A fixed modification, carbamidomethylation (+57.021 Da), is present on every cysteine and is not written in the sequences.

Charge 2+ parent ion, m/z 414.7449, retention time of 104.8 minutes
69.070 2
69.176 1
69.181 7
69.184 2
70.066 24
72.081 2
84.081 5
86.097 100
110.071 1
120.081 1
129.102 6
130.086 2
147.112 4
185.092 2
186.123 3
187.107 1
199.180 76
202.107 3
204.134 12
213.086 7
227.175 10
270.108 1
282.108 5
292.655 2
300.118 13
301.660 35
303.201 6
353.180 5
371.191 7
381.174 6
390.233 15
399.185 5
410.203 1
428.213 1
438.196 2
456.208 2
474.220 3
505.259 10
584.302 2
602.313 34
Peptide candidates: {"LIPDSVGK": "99%"}
Modifications: none
Chemical formula: C37H65N9O12
Calculated mass: 827.4753 Da
Precursor error: -0.0 ppm
Backbone bonds with an ion: 6 of 7
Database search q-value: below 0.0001
Protein: Small ribosomal subunit protein eS1 (rps3a, Q6PBY1)
Position in protein: 188-195
Organism: Danio rerio
Observed mass: 827.475 Da
Peaks accounted for: imm P at 70.066; imm V at 72.081; imm K-NH3 at 84.081; imm L/I at 86.097; y_1-H2O at 129.102; y_1-NH3 at 130.086; y_1 at 147.112; internal PD-CO at 185.092; y_2-H2O at 186.123; y_2-NH3 at 187.107; a_2 at 199.180; y_2 at 204.134; internal PD at 213.086; b_2 at 227.175; internal PDS-H2O at 282.108; y_6-H2O²⁺ at 292.655; internal PDS at 300.118; y_6²⁺ at 301.660; y_3 at 303.201; y_4 at 390.233; internal PDSV at 399.185; internal PDSVG at 456.208; y_5 at 505.259; y_6-H2O at 584.302; y_6 at 602.313

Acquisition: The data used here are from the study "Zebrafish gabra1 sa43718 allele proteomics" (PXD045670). Sample organism: Danio rerio. Conditions of this sample: material: whole brain homogenate. The digestion used trypsin. Data were collected on Q Exactive.